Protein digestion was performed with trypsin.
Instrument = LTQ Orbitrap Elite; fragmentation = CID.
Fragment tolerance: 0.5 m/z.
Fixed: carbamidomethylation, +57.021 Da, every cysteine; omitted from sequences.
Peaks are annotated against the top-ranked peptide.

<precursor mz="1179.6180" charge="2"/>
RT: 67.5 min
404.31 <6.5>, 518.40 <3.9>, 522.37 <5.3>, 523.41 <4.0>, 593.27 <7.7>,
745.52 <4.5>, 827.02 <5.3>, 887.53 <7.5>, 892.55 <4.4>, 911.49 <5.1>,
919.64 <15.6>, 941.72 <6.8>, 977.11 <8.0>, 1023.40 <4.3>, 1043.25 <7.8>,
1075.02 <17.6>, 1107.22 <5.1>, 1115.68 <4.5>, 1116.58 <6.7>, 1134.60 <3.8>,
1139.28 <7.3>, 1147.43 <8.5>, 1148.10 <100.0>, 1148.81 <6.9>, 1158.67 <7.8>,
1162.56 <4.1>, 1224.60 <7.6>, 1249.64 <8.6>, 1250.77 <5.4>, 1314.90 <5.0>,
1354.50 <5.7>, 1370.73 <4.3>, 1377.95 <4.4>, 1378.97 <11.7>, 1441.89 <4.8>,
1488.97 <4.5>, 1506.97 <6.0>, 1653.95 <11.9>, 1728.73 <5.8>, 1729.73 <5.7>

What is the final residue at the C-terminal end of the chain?
The residue is lysine (K).

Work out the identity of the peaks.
[(404.31, "y4"), (745.52, "y7"), (1134.60, "y10"), (1249.64, "y11"), (827.02, "y14^2"), (1075.02, "y19^2"), (522.37, "b5"), (593.27, "b6"), (1224.60, "b11"), (1728.73, "b15"), (1116.58, "y10-18"), (1250.77, "y11 iso1"), (1729.73, "b15 iso1")]

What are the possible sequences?
[Gln->pyro-Glu]-QVPVDAIFQKDEM[Oxidation]IDIIGVTK 99%